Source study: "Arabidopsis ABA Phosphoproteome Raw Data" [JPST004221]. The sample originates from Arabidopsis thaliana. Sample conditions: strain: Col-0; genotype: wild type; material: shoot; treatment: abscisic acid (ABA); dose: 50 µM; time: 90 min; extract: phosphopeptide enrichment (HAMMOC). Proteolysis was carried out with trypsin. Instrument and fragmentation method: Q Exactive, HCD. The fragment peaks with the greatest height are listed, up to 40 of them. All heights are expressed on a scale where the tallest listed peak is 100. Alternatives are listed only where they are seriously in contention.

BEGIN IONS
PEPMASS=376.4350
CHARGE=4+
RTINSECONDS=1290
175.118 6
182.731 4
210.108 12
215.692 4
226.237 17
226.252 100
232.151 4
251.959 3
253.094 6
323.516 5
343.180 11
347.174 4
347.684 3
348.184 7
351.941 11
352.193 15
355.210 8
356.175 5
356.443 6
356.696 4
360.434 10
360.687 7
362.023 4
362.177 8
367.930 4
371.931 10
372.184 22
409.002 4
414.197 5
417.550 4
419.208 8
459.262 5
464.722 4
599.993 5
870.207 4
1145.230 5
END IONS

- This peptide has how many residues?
  Residue count: 12.

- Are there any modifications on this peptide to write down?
  Yes, it carries phosphorylation on S9 and oxidation on M11.

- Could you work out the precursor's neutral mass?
  First m/z − 1.00728, then × 4: 1501.711 Da.

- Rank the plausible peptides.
  DHKPPTLKS(+79.97)PM(+15.99)R
Certainty: 98%

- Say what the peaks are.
  175.12 = y(1); 210.11 = y(3)++; 253.09 = b(2); 351.94 = precursor-H3PO4++++; 352.19 = precursor-H3PO4++++ isotope; 355.21 = y(3)-CH4SO; 360.43 = precursor-CH4SO++++; 360.69 = precursor-CH4SO++++ isotope; 362.18 = b(9)+++; 371.93 = precursor-H2O++++; 414.20 = y(6)++; 417.55 = y(10)+++; 419.21 = y(3); 459.26 = b(8)++; 464.72 = y(7)++

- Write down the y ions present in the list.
  y1, y3, y6, y7 and y10.

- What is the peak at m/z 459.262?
  The signal at m/z 459.262 corresponds to b(8)++, namely the first 8 residues (DHKPPTLK), charge 2+.